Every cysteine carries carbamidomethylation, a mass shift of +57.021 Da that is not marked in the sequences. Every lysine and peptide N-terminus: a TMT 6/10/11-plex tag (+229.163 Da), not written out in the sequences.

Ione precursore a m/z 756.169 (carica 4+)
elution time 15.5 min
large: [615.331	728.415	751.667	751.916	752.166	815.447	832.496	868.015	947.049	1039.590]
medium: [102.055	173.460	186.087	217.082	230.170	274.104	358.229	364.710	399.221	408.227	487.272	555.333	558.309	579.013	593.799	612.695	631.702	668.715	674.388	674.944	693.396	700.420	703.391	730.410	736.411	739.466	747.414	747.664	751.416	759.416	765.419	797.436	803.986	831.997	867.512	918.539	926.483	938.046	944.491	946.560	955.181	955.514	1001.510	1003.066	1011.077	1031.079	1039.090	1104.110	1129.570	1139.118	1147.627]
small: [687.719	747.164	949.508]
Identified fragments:
ion	m/z
y5++	674.944
y6++	739.466
y7++	803.986
y8++	832.496
y8+++	555.333
y9++	868.015
y9+++	579.013
y10++	918.539
y10+++	612.695
y11++	947.049
y11+++	631.702
y12++	1011.077
y12+++	674.388
y13++	1039.590
y13+++	693.396
y14++	1104.110
y14+++	736.411
y15++	1147.627
y15+++	765.419
b1	358.229
b2	487.272
b3	558.309
b4	615.331
b5	728.415
b6	815.447
b7	944.491
b8	1001.510
b9	1129.570
y11-H2O++	938.046
y13-NH3++	1031.079
y15-NH3++	1139.118
b6-H2O	797.436
b7-H2O	926.483
a5	700.420
prec-H2O++++	751.667
prec-NH3++++	751.916
internal GQ	186.087
internal SE	217.082
internal SEG	274.104
Imm-E	102.055
whole tag	230.170
prec-NH3++++ iso1	752.166
ID: QEAGISEGQGTAGEEEEKKK
Confidence in the match: 99%
Lower-ranked matches: none
PTMs: only the fixed ones
Elemental formula: C117[13C]16H221N29[15N]4O45
Matched intensity: 83%
Cleavages seen: 15 of 19
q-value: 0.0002
Taxon: Homo sapiens

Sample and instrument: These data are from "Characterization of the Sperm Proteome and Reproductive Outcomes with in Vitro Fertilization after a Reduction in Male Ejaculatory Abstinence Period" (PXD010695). The sample material stems from Homo sapiens. Sample details: material: sperm from semen; clinical group: normal. Digestion enzyme: trypsin. Which instrument and fragmentation? Orbitrap Fusion and HCD.